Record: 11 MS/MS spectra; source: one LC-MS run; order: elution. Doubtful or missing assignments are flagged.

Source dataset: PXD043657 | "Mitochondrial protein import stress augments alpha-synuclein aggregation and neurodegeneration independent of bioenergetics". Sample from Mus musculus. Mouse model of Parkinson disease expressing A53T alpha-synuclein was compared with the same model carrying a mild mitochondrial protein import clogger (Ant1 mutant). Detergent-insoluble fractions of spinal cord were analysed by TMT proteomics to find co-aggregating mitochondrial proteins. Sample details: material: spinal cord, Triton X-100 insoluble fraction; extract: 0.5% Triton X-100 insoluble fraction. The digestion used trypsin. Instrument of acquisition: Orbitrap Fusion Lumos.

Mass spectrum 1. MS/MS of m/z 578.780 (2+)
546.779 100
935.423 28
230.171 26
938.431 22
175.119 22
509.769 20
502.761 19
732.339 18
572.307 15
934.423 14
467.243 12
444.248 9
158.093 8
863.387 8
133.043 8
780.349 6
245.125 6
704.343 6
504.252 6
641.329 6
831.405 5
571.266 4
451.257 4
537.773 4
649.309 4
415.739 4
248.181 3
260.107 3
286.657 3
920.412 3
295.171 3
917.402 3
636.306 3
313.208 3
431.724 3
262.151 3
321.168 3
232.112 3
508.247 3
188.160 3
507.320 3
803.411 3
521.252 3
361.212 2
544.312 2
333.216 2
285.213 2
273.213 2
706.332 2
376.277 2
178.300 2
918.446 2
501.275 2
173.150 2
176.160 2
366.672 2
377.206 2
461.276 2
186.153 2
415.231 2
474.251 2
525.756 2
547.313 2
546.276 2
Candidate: [TMT6plex]-M[Oxidation]MQC[Carbamidomethyl]VSR, probability 70%
Interpreted peaks:
133.043 immonium C(cam)
158.093 y1-NH3
175.119 y1
230.171 intact tag
245.125 y2-NH3
262.151 y2
377.206 b1
444.248 b2-CH4SO
508.247 b2
521.252 y4
546.779 precursor-CH4SO(2+)
572.307 b3-CH4SO
636.306 b3
649.309 y5
732.339 b4-CH4SO
780.349 y6
831.405 b5-CH4SO

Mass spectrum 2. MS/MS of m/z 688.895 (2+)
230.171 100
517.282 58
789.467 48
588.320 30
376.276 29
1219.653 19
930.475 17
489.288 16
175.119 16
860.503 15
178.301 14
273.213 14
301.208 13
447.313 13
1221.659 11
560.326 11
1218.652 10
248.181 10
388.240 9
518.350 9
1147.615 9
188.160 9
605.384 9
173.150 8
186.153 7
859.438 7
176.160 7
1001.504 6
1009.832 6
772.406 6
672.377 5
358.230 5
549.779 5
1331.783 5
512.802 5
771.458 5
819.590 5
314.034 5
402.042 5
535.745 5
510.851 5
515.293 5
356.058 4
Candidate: [TMT6plex]-ASEAPSSAAK[TMT6plex], probability 99%
Interpreted peaks:
230.171 intact tag
273.213 a1
301.208 b1
376.276 y1
388.240 b2
447.313 y2
489.288 a3
517.282 b3
518.350 y3
560.326 a4
588.320 b4
605.384 y4
771.458 y6-H2O
772.406 b6
789.467 y6
859.438 b7
860.503 y7
930.475 b8
1001.504 b9

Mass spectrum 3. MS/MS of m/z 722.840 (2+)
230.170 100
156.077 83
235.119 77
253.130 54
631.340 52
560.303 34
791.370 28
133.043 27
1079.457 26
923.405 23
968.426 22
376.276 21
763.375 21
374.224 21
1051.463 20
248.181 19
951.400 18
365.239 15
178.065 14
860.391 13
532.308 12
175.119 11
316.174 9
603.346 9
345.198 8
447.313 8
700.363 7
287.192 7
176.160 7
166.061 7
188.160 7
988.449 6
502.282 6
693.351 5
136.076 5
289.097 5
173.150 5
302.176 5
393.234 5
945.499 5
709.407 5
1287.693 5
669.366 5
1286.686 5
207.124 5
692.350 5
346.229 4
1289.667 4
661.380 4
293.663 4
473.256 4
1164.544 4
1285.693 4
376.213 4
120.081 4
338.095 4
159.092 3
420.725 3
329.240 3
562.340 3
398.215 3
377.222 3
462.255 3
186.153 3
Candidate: [TMT6plex]-GSWAC[Carbamidomethyl]C[Carbamidomethyl]QLPH, probability 99%
Interpreted peaks:
133.043 immonium C(cam)
156.077 y1
159.092 immonium W
230.170 intact tag
235.119 y2-H2O
253.130 y2
287.192 b1
346.229 a2
374.224 b2
532.308 a3
560.303 b3
603.346 a4
631.340 b4
763.375 a5
791.370 b5
923.405 a6
951.400 b6
1051.463 a7
1079.457 b7

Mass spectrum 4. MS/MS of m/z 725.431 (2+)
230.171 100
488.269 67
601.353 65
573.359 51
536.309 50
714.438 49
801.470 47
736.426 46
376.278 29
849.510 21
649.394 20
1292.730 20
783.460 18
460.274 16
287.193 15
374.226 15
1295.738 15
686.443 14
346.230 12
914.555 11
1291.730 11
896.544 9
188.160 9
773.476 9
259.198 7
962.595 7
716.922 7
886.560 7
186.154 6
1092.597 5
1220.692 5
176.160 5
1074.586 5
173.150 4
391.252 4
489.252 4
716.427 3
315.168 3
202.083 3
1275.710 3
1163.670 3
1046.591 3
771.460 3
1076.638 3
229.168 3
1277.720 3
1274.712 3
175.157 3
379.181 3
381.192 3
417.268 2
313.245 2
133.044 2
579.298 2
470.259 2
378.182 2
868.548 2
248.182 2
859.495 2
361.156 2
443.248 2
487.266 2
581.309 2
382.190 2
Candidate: [TMT6plex]-GSNLLSIC[Carbamidomethyl]K[TMT6plex], probability 99%
Interpreted peaks:
133.044 immonium C(cam)
202.083 int SN
230.171 intact tag
259.198 a1
287.193 b1
315.168 int SNL
346.230 a2
361.156 int SIC[Carbamidomethyl]
374.226 b2
376.278 y1
460.274 a3
470.259 b3-H2O
488.269 b3
536.309 y2
573.359 a4
601.353 b4
649.394 y3
686.443 a5
714.438 b5
716.427 precursor-H2O(2+)
716.922 precursor-NH3(2+)
736.426 y4
773.476 a6
783.460 b6-H2O
801.470 b6
849.510 y5
886.560 a7
896.544 b7-H2O
914.555 b7
962.595 y6
1046.591 a8
1074.586 b8
1076.638 y7
1163.670 y8

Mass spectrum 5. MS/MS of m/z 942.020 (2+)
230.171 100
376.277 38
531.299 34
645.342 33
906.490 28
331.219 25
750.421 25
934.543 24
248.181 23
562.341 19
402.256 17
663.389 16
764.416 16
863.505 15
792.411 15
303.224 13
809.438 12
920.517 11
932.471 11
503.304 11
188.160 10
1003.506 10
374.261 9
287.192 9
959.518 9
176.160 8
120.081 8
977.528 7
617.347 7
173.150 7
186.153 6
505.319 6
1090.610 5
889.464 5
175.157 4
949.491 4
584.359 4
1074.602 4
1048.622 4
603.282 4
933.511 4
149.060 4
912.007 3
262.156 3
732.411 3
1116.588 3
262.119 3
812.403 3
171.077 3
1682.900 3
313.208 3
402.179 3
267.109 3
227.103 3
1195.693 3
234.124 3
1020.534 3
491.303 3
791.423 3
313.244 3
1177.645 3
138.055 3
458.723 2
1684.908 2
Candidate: [TMT6plex]-TAEN[Deamidated]FRALSTGEK[TMT6plex], probability 90%
Interpreted peaks:
120.081 immonium F
230.171 intact tag
303.224 a1
331.219 b1
374.261 a2
376.277 y1
402.256 b2
503.304 a3
505.319 y2
531.299 b3
562.341 y3
663.389 y4
732.411 y5-H2O
750.421 y5
863.505 y6
932.471 b6-NH3
933.511 precursor-NH3(2+)
934.543 y7
949.491 b6
1003.506 b7-NH3
1020.534 b7
1116.588 b8-NH3

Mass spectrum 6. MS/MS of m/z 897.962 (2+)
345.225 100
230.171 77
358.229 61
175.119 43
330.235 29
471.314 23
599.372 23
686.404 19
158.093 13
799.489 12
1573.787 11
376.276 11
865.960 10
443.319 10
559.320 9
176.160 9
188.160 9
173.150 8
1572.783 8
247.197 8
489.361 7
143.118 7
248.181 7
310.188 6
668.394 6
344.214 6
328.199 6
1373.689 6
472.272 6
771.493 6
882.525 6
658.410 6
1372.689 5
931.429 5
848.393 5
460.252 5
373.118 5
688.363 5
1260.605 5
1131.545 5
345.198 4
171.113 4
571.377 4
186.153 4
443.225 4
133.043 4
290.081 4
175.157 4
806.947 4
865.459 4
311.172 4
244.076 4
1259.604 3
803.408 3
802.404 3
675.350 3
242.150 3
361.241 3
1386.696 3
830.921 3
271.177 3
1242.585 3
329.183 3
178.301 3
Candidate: [TMT6plex]-QIQSLM[Oxidation]C[Carbamidomethyl]EVDGLR via the M+1 peak, probability 99%
Interpreted peaks:
133.043 immonium C(cam)
143.118 int GL-CO
158.093 y1-NH3
171.113 int GL
175.119 y1
230.171 intact tag
242.150 int IQ
271.177 y2-NH3
290.081 int C[Carbamidomethyl]E
311.172 int IQS-H2O
328.199 y3-NH3
329.183 int IQS
330.235 a1
345.225 y3
358.229 b1
443.225 y4-NH3
443.319 a2
460.252 y4
471.314 b2
559.320 y5
571.377 a3
599.372 b3
658.410 a4
668.394 b4-H2O
686.404 b4
688.363 y6
771.493 a5
799.489 b5
848.393 y7
865.459 precursor-CH4SO(2+)
865.960 precursor-CH4SO(2+) iso1
882.525 b6-CH4SO
931.429 y8-CH4SO
1131.545 y10-CH4SO
1259.604 y11-CH4SO
1260.605 y11-CH4SO iso1
1372.689 y12-CH4SO
1373.689 y12-CH4SO iso1

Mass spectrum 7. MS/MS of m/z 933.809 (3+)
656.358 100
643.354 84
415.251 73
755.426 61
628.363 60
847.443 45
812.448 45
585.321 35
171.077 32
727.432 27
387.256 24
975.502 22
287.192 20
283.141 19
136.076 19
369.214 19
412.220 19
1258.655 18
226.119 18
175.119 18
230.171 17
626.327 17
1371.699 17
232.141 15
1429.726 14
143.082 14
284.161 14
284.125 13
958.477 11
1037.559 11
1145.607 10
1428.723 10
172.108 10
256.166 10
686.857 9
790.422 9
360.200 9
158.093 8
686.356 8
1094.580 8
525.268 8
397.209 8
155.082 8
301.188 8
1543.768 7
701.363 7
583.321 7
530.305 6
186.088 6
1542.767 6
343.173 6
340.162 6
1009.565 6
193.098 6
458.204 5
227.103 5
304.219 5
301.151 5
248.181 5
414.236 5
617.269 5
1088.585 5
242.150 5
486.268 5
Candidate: [TMT6plex]-GQP[Oxidation]GAVGPQGYNGP[Oxidation]P[Oxidation]GLQGFP[Oxidation]GLQGR, probability 75%
Interpreted peaks:
136.076 immonium Y
143.082 int P[Oxidation]G-CO
155.082 int GP
158.093 y1-NH3
171.077 int P[Oxidation]G
175.119 y1
186.088 int QG
226.119 int PQ
227.103 int P[Oxidation]P[Oxidation]
230.171 intact tag
232.141 y2
242.150 int LQ
283.141 int GPQ
284.125 int GP[Oxidation]P[Oxidation]
284.161 int P[Oxidation]GL
287.192 b1
340.162 int GPQG
343.173 y3-NH3
360.200 y3
387.256 a2
397.209 int P[Oxidation]P[Oxidation]GL
412.220 int P[Oxidation]GLQ
415.251 b2
525.268 int P[Oxidation]P[Oxidation]GLQ
530.305 y5
585.321 b4
617.269 int PQGYNG
626.327 y6-NH3
628.363 a5
643.354 y6
656.358 b5
686.356 y13(2+)
686.857 y13(2+) iso1
727.432 a6
755.426 b6
790.422 y7
812.448 b7
847.443 y8
958.477 y9-NH3
975.502 y9
1009.565 a9
1037.559 b9
1088.585 y10
1094.580 b10
1145.607 y11
1258.655 y12
1371.699 b12
1542.767 y15
1543.768 y15 iso1

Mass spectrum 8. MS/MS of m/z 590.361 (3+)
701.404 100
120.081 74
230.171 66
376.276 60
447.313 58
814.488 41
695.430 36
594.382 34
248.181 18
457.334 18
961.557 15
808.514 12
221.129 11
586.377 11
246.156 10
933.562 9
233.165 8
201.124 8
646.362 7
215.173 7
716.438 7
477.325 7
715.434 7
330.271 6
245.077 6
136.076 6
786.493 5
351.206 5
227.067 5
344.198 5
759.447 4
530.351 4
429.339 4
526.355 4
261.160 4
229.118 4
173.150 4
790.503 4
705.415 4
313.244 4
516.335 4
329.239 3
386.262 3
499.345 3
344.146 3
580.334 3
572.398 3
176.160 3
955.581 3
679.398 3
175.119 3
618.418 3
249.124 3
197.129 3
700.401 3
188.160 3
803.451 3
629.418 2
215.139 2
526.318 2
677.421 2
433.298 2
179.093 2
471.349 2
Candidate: K[TMT6plex]VEDLFLTFAK[TMT6plex], probability 98%
Interpreted peaks:
120.081 immonium F
197.129 int LT-H2O
201.124 int VE-CO
215.139 int LT
221.129 int TF-CO
227.067 int ED-H2O
229.118 int VE
230.171 intact tag
233.165 int LF-CO
245.077 int ED
249.124 int TF
261.160 int LF
330.271 a1
344.146 int VED
351.206 b4(2+)
376.276 y1
429.339 a2
447.313 y2
457.334 b2
586.377 b3
594.382 y3
677.421 y4-H2O
695.430 y4
701.404 b4
786.493 a5
790.503 y5-H2O
808.514 y5
814.488 b5
933.562 a6
955.581 y6
961.557 b6

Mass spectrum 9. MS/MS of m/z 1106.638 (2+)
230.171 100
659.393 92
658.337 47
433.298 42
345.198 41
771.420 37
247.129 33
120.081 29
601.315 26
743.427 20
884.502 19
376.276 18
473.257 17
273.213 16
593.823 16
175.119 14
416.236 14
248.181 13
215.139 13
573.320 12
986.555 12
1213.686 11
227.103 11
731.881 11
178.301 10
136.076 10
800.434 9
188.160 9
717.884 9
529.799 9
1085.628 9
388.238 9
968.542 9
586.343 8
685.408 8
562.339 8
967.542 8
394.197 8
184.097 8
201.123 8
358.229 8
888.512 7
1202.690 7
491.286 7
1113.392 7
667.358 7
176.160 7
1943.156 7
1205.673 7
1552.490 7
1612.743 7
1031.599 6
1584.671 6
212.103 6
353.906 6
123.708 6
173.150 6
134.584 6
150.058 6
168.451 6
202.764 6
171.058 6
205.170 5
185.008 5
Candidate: [TMT6plex]-DAGQGLLTVQILDPEGK[TMT6plex], probability 99%
Interpreted peaks:
201.123 int TV
215.139 int LT
227.103 int PE
230.171 intact tag
345.198 b1
376.276 y1
388.238 a2
416.236 b2
433.298 y2
473.257 b3
562.339 y3
573.320 a4
601.315 b4
658.337 b5
659.393 y4
743.427 a6
771.420 b6
884.502 b7
967.542 b8-H2O
968.542 b8-H2O iso1

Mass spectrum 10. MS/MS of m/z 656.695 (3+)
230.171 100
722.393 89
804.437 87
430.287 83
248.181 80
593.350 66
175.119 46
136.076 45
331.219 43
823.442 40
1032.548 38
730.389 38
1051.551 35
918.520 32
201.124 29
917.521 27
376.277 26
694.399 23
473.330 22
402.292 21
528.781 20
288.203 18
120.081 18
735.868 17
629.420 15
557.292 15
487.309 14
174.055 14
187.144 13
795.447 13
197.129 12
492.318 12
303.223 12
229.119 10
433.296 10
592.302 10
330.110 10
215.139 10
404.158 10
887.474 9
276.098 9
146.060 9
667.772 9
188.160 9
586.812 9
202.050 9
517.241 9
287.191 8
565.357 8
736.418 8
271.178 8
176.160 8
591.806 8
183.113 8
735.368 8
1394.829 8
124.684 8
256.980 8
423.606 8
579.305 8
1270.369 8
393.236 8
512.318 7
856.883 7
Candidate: [TMT6plex]-TVYETLDIGW[Dioxidation]QLLR, probability 90%
Interpreted peaks:
136.076 immonium Y
175.119 y1
187.144 int TL-CO
197.129 int TL-H2O
201.124 int LD-CO
215.139 int TL
229.119 int LD
230.171 intact tag
271.178 y2-NH3
276.098 int GW[Dioxidation]
288.203 y2
303.223 a1
331.219 b1
402.292 a2
404.158 int GW[Dioxidation]Q
430.287 b2
512.318 y4-NH3
517.241 int IGW[Dioxidation]Q
565.357 a3
593.350 b3
694.399 a4
722.393 b4
730.389 y5-NH3
795.447 a5
804.437 y6
823.442 b5
917.521 y7
918.520 b6-H2O
1032.548 y8
1051.551 b7

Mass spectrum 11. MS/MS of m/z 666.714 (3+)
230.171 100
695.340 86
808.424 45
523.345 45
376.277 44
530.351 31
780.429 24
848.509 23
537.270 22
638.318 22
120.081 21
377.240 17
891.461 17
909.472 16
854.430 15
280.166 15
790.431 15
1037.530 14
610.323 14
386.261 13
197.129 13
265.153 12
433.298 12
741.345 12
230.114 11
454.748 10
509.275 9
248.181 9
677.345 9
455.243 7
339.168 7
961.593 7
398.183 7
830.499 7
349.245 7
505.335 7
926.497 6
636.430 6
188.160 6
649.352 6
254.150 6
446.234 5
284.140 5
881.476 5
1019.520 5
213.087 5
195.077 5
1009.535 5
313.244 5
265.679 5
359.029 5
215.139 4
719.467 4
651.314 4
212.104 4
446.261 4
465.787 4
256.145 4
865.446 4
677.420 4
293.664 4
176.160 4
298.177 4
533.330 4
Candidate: [TMT6plex]-FC[Carbamidomethyl]TGLTQIET[Dehydrated]LFK[TMT6plex], probability 80%; or [TMT6plex]-FC[Carbamidomethyl]TGLTQIE[Dehydrated]TLFK[TMT6plex], probability 5%
The peaks do not settle the modification site.
Interpreted peaks for the leading candidate:
120.081 immonium F
195.077 int ET[Dehydrated]-H2O
197.129 int T[Dehydrated]L
212.104 int TQ-H2O
213.087 int ET[Dehydrated]
215.139 int LT
230.114 int TQ
230.171 intact tag
349.245 a1
376.277 y1
377.240 b1
505.335 y2-H2O
509.275 a2
523.345 y2
537.270 b2
610.323 a3
636.430 y3
638.318 b3
695.340 b4
719.467 y4
780.429 a5
808.424 b5
830.499 y5-H2O
848.509 y5
881.476 a6
891.461 b6-H2O
909.472 b6
961.593 y6
1009.535 a7
1019.520 b7-H2O
1037.530 b7